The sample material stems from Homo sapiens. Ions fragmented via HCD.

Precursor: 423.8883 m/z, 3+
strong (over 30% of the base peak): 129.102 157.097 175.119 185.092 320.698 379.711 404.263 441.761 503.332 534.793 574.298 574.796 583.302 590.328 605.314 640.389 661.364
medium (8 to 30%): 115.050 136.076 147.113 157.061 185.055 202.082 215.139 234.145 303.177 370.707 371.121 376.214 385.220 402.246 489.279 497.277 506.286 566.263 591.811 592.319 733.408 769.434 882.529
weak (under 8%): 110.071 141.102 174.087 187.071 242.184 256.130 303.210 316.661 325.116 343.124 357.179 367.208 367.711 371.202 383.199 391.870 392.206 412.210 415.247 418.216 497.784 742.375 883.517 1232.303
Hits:
1) SNGEIEHVTKR 0.99
Precursor mass error: -3.3 ppm; Share of listed intensity explained: 45%; Cleavages seen: 10 of 10; Protein's organism: Homo sapiens; Measured neutral mass: 1268.643 Da; Stretches of unproven order: none
Peaks accounted for: 175.119 [y1], 303.210 [y2], 404.263 [y3], 503.332 [y4], 640.389 [y5], 320.698 [y5(2+)], 769.434 [y6], 385.220 [y6(2+)], 441.761 [y7(2+)], 506.286 [y8(2+)], 534.793 [y9(2+)], 591.811 [y10(2+)], 202.082 [b2], 376.214 [y6-H2O(2+)], 497.277 [y8-H2O(2+)], 583.302 [y10-NH3(2+)], 185.055 [b2-NH3], 371.121 [b4-NH3], 174.087 [a2], 418.216 [precursor-NH3(3+)], 187.071 [int GE], 110.071 [Imm-H]